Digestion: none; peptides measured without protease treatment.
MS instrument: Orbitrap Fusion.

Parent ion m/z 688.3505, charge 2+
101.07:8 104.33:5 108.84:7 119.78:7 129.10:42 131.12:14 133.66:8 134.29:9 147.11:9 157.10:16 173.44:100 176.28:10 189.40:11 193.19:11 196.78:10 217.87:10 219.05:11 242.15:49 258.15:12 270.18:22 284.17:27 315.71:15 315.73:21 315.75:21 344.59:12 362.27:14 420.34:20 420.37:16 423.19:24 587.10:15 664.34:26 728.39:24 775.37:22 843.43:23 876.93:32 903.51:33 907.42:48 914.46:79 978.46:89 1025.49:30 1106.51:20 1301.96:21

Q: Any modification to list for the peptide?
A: Yes: oxidation on M10.

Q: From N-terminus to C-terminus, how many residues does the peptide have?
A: It has 12 residues.

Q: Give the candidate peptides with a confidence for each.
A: GVLQADQQLM[Oxidation]EK (confidence 99%)

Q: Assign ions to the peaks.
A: 101.07 Q immonium, 129.10 a2, 147.11 y1, 157.10 b2, 258.15 y2-H2O, 270.18 b3, 423.19 y3, 664.34 y5, 775.37 y6-NH3, 843.43 y7-CH4SO, 907.42 y7, 914.46 y8-CH4SO, 978.46 y8, 1106.51 y9

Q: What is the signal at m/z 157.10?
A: The ion b2 accounts for m/z 157.10: the first 2 residues (GV), charge 1+.